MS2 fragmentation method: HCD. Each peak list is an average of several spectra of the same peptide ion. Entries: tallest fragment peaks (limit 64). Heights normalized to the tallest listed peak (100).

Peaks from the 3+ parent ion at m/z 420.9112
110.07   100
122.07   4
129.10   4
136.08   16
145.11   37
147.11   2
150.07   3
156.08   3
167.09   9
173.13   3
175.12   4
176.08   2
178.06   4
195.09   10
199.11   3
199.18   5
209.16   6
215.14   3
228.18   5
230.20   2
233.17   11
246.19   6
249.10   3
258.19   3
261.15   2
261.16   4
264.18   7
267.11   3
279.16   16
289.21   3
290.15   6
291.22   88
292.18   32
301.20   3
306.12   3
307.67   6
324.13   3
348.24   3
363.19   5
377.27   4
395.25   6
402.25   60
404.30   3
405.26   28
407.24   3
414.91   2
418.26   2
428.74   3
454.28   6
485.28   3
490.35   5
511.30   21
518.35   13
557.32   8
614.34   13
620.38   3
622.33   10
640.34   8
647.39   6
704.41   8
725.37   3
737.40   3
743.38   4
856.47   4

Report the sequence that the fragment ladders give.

The uncharged mass of the precursor at m/z 420.9112 (3+) is 1259.712 Da.

The y series goes from the C-terminus, and its starting value is water plus a proton (19.018):
y1 291.22: +272.20 = K(+144.10)
y3 557.32: +266.10 = a gap, perhaps E + H
y4 614.34: +57.02 = G
y5 743.38: +129.04 = E
y6 856.47: +113.09 = L/I
Interval from the last y ion to the full peptide (MH+): 404.25 = a gap, perhaps F + L/I, after taking off the terminal +144.10

Here is the b series, read from the N-terminus and starting from a proton (1.007):
b1 292.18: +291.17 = F with the terminal +144.10
b2 405.26: +113.08 = L/I
b3 518.35: +113.09 = L/I
b4 647.39: +129.04 = E
b5 704.41: +57.02 = G
From the last b ion to the whole peptide (MH+ - H2O): 538.30 = an open gap

The steps fix [iTRAQ4plex]-FLLEG[266.10]K[iTRAQ4plex], where a mass stands for residues that they leave open. Leu and Ile weigh the same, so both are written L.

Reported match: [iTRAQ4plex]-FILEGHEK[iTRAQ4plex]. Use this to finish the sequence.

- HE: calculated 266.102, observed 266.10
Whole peptide: calculated 1259.712 Da, measured 1259.712.

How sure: 0.99
Annotated peaks: H immonium = 110.07, cleaved tag = 145.11, internal GH-CO = 167.09, internal GH = 195.09, internal HE-H2O = 249.10, a(1) = 264.18, internal HE = 267.11, y(3)++ = 279.16, y(1) = 291.22, b(1) = 292.18, internal EGH-H2O = 306.12, y(4)++ = 307.67, internal EGH = 324.13, y(5)-H2O++ = 363.19, a(2) = 377.27, y(2)-H2O = 402.25, b(2) = 405.26, p-H2O+++ = 414.91, y(6)++ = 428.74, y(7)++ = 485.28, a(3) = 490.35, b(3) = 518.35, y(3) = 557.32, y(4) = 614.34, b(4) = 647.39, b(5) = 704.41, y(5)-H2O = 725.37, y(5) = 743.38, y(6) = 856.47